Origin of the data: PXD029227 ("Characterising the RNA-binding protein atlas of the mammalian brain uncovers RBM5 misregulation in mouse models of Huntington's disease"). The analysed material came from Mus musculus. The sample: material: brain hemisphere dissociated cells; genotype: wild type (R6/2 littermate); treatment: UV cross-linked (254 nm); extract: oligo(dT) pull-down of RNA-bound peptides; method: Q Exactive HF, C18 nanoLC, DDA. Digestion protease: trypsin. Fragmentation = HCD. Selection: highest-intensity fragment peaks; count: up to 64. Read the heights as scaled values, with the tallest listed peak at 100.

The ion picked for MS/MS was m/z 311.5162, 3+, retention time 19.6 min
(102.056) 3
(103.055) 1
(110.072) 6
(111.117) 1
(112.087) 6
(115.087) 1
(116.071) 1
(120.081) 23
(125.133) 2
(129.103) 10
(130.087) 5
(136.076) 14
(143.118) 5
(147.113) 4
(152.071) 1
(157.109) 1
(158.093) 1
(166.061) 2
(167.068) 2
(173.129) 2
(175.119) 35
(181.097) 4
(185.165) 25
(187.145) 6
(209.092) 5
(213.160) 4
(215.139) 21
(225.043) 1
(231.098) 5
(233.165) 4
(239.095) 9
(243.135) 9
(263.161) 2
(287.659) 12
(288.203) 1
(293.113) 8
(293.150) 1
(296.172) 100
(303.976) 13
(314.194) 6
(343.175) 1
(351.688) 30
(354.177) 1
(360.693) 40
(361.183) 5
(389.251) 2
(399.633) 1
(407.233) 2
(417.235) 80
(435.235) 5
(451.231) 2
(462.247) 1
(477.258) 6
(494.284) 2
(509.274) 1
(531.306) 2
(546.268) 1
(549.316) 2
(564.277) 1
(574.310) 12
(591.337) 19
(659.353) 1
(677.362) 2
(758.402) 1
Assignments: y1 +R at 175.119, y3 +YR at 494.284, y4 +P at 591.337, y4^2 at 296.172, y5^2 +E at 360.693, y6^2 +I at 417.235, b2 +VI at 213.160, y1-H2O at 157.109, y1-NH3 at 158.093, y2-NH3 at 314.194, y3-NH3 at 477.258, y4-NH3 at 574.310, y4-NH3^2 at 287.659, y5-H2O^2 at 351.688, a2 at 185.165, internal-IE-CO at 215.139, internal-IE at 243.135, internal-EPYR at 546.268, Imm-E at 102.056, Imm-R-NH3 at 112.087, Imm-Y at 136.076
Likeliest peptide: VIEPYRR (prob. 99%)
PTMs: none
Calculated monoisotopic mass: 931.5240 Da
Explained intensity: 73%